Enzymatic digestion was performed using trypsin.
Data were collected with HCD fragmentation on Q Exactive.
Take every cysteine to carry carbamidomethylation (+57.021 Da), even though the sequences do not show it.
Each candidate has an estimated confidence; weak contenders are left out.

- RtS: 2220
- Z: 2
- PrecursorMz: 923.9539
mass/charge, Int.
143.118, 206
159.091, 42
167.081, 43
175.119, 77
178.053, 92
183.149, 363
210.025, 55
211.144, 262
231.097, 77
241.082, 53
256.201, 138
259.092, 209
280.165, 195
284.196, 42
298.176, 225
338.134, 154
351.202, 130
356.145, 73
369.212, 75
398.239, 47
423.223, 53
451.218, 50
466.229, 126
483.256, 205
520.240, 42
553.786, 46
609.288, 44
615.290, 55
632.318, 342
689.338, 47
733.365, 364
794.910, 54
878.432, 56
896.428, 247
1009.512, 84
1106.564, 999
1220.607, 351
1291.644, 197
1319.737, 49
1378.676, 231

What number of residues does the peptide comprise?
Length: 16 residues.

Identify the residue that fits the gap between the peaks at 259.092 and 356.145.
The two peaks differ by 97.053; this matches proline (P), residue mass 97.053.

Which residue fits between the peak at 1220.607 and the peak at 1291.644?
Gap: 71.037 | Match: alanine (A) | Residue mass: 71.037

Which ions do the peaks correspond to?
175.119 -> y1 +R; 632.318 -> y5; 733.365 -> y6 +T; 896.428 -> y7 +Y; 1009.512 -> y8 +L; 1106.564 -> y9 +P; 553.786 -> y9++; 1220.607 -> y10 +N; 1291.644 -> y11 +A; 1378.676 -> y12 +S; 794.910 -> y14++ +PL; 259.092 -> b2 +EE; 356.145 -> b3 +P; 615.290 -> y5-NH3; 241.082 -> b2-H2O; 338.134 -> b3-H2O; 451.218 -> b4-H2O; 609.288 -> b6-H2O; 231.097 -> a2; 183.149 -> int(PL-CO); 211.144 -> int(PL); 280.165 -> int(PLS-H2O); 298.176 -> int(PLS); 369.212 -> int(PLSA); 483.256 -> int(PLSAN)

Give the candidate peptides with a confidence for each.
EEPLSANPLYTPSCLR
Conf.: 0.99